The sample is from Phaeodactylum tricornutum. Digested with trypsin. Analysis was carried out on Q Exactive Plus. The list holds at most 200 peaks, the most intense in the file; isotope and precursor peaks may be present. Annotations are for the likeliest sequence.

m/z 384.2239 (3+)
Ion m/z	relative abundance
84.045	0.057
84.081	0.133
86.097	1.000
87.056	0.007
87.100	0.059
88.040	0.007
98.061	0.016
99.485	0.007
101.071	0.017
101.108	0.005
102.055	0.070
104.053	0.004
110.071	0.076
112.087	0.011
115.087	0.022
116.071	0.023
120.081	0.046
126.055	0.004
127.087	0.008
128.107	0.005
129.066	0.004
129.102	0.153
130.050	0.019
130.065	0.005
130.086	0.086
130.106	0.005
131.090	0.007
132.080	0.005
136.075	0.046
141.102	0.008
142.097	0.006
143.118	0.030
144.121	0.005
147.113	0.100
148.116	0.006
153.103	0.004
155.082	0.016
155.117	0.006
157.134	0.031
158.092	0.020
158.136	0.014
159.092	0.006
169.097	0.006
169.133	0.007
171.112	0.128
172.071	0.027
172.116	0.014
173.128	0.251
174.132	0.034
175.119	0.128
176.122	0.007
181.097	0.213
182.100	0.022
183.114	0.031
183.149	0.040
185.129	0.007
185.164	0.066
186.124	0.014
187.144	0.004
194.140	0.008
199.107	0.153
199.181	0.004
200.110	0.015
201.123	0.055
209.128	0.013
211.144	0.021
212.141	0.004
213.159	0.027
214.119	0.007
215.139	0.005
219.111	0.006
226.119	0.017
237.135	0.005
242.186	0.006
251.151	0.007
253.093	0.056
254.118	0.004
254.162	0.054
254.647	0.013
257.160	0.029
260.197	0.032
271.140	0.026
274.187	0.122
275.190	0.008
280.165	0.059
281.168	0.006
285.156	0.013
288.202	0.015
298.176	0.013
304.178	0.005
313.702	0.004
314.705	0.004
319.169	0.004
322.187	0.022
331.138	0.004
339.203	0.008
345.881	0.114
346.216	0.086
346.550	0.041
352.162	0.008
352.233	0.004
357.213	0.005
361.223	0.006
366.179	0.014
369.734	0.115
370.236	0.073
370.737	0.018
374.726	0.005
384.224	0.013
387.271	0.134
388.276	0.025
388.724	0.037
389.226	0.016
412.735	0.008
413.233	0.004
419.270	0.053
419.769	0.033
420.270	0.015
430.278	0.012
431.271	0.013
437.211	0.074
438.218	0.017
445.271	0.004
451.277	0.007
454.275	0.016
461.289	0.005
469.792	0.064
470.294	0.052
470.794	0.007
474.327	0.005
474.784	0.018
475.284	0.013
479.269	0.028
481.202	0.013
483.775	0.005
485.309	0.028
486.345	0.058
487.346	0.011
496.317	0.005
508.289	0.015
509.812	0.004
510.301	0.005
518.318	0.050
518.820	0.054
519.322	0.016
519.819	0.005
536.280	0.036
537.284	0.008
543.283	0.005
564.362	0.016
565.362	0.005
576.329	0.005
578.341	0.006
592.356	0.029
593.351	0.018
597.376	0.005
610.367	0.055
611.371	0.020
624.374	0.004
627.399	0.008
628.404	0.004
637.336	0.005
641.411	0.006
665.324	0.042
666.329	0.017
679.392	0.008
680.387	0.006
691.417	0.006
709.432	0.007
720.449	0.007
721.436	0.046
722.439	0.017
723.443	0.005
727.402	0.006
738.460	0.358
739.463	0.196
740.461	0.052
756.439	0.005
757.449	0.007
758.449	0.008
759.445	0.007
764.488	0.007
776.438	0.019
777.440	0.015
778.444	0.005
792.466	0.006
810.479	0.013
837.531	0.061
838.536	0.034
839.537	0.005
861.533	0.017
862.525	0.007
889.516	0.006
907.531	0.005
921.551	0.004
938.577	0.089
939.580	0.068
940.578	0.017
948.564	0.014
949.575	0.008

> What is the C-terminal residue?
R, arginine.

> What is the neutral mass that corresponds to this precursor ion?
The neutral mass is 1149.650 Da, from (m/z − 1.00728) × 3.

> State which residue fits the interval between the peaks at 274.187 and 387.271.
Gap of 113.084 observed, consistent with residue mass 113.084 for leucine or isoleucine (L/I).

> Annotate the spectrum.
175.119 is y1, 274.187 is y2, 387.271 is y3, 194.140 is y3++, 483.775 is y8++, 185.129 is b2, 322.187 is b3, 437.211 is b4, 219.111 is b4++, 536.280 is b5, 665.324 is b6, 158.092 is y1-NH3, 257.160 is y2-NH3, 597.376 is y5-H2O, 304.178 is b3-H2O, 157.134 is a2, 508.289 is a5, 384.224 is precursor+++, 352.162 is internal HDV, 366.179 is internal LHD, 481.202 is internal HDVE, 84.045 is immonium E-H2O, 86.097 is immonium L/I, 88.040 is immonium D, 102.055 is immonium E, 110.071 is immonium H, 112.087 is immonium R-NH3, 87.100 is immonium L/I isotope, 176.122 is y1 isotope, 275.190 is y2 isotope, 388.276 is y3 isotope, 438.218 is b4 isotope, 537.284 is b5 isotope, 666.329 is b6 isotope

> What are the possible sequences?
ALHDVEVIVR
ID confidence: 0.99
Likely co-fragmented peptide: LPTVPRPQLK (3+), giving 147.113 is y1, 211.144 is b2, 260.197 is y2, 485.309 is y4, 641.411 is y5, 738.460 is y6, 837.531 is y7, 938.577 is y8